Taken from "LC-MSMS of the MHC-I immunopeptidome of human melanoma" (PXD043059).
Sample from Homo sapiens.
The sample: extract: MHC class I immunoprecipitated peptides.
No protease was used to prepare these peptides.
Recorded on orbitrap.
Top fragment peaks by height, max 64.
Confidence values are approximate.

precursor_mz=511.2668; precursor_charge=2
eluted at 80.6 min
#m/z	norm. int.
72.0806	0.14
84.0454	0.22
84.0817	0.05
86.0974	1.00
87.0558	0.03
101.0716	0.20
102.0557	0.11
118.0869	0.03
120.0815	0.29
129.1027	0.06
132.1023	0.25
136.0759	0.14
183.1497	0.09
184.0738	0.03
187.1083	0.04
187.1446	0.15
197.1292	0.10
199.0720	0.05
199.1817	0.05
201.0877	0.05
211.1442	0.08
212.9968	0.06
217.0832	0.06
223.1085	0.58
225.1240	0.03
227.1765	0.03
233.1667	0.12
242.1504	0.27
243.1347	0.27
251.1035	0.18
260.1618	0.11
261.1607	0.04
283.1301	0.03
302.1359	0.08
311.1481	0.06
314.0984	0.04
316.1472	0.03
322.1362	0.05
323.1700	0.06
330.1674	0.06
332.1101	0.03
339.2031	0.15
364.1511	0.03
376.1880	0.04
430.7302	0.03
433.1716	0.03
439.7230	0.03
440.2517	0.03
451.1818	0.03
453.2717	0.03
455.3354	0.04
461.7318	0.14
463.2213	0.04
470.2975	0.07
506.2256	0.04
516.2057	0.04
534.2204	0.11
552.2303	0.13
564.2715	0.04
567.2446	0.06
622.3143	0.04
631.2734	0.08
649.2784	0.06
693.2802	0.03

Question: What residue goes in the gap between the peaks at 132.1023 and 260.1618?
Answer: Spacing 128.0595 -> glutamine (Q), residue mass 128.0586.

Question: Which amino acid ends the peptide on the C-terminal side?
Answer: It is leucine or isoleucine (L/I).

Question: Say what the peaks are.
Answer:
m/z 84.0454: E-H2O immonium
m/z 86.0974: L/I immonium
m/z 101.0716: Q immonium
m/z 102.0557: E immonium
m/z 132.1023: y1
m/z 136.0759: Y immonium
m/z 183.1497: int(PL-CO)
m/z 201.0877: int(AE)
m/z 211.1442: int(PL)
m/z 223.1085: a2
m/z 242.1504: y2-H2O
m/z 243.1347: y2-NH3
m/z 251.1035: b2
m/z 260.1618: y2
m/z 302.1359: int(AET)
m/z 322.1362: b3
m/z 339.2031: int(PLQ)
m/z 364.1511: int(YAE)
m/z 433.1716: b4-H2O
m/z 440.2517: int(TPLQ)
m/z 451.1818: b4
m/z 453.2717: y4-NH3
m/z 470.2975: y4
m/z 534.2204: b5-H2O
m/z 552.2303: b5
m/z 631.2734: b6-H2O
m/z 649.2784: b6

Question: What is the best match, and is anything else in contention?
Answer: SYAETPLQL, probability 0.99